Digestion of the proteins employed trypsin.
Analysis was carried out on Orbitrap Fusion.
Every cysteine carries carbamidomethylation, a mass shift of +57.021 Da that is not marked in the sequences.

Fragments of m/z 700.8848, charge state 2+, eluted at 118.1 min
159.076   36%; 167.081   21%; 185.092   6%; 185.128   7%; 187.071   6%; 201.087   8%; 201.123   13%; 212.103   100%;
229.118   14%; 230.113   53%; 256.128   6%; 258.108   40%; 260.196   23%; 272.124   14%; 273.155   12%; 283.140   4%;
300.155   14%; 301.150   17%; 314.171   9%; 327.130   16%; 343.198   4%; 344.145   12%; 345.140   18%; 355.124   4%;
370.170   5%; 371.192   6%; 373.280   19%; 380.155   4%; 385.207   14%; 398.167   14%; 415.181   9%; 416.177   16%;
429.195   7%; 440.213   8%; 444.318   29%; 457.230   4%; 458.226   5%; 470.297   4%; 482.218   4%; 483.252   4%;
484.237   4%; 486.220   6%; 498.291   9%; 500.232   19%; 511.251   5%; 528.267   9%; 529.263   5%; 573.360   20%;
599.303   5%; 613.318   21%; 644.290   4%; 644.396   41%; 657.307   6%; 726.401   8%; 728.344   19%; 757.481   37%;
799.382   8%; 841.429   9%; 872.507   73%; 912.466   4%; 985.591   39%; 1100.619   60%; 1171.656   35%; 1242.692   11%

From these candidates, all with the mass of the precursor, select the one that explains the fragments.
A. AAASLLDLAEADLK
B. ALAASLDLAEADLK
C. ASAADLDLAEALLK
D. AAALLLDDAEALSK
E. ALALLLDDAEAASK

Candidate C. Compare the matched b and y ions: 3 for A, 2 for B, 17 for C, 0 for D and 1 for E.

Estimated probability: 99%
Peak annotations: 212.103 -> b3-H2O; 872.507 -> y8; 1100.619 -> y10; 230.113 -> b3; 644.396 -> y6; 258.108 -> internal-AAD; 985.591 -> y9; 757.481 -> y7; 159.076 -> b2; 1171.656 -> y11; 444.318 -> y4; 260.196 -> y2; 573.360 -> y5; 373.280 -> y3; 345.140 -> internal-SAAD; 301.150 -> b4; 416.177 -> b5; 229.118 -> internal-DL; 385.207 -> internal-LAEA; 398.167 -> b5-H2O; 300.155 -> internal-ADL; 272.124 -> internal-AEA; 201.123 -> internal-DL-CO; 273.155 -> a4; 344.145 -> internal-DLD; 1242.692 -> y12; 415.181 -> internal-ADLD; 314.171 -> internal-LAE; 201.087 -> internal-AE; 429.195 -> internal-DLAE; 185.128 -> internal-LA; 187.071 -> internal-AD; 371.192 -> internal-AADL; 511.251 -> b6-H2O; 529.263 -> b6; 457.230 -> internal-DLDL; 283.140 -> b4-H2O; 644.290 -> b7